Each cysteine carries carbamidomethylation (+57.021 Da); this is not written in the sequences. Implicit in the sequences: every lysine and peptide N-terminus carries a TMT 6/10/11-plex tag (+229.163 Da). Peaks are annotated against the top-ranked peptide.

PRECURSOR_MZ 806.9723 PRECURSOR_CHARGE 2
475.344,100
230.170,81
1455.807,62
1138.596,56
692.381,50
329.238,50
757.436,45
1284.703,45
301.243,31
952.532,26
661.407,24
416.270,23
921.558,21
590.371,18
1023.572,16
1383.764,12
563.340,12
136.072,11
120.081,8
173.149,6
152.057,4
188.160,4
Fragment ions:
* 475.344 = y_2 +KV
* 590.371 = y_3 +D
* 661.407 = y_4 +A
* 921.558 = y_6 +LF
* 1284.703 = y_9 +SFE
* 329.238 = b_1 +V
* 416.270 = b_2 +S
* 563.340 = b_3 +F
* 692.381 = b_4 +E
* 952.532 = b_6 +LF
* 1023.572 = b_7 +A
* 1138.596 = b_8 +D
* 301.243 = a_1
* 120.081 = Imm-F
* 230.170 = tag ion
Sequence: VSFELFADKV (0.99)
Modified residues: only the fixed ones
Error: +1.4 ppm
Share of listed intensity explained: 80%
Bonds covered: 7 of 9
Species: Homo sapiens
Neutral mass: 1611.930 Da
Specificity: one end was not made by the enzyme
Stretches of unproven order: L5-F6, K9-V10

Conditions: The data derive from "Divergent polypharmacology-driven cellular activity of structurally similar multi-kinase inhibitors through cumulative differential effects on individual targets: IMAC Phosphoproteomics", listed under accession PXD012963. The sample was prepared from Homo sapiens. Sample conditions: strain: NCI-H1155; material: cells; health: lung cancer cell line; dose: 1 µM; time: 3 h; extract: IMAC phosphopeptide enrichment; tmt channels: DMSO vehicle, foretinib, cabozantinib (duplicates each). Proteins were proteolysed with trypsin. Tandem mass spectra were obtained on Q Exactive.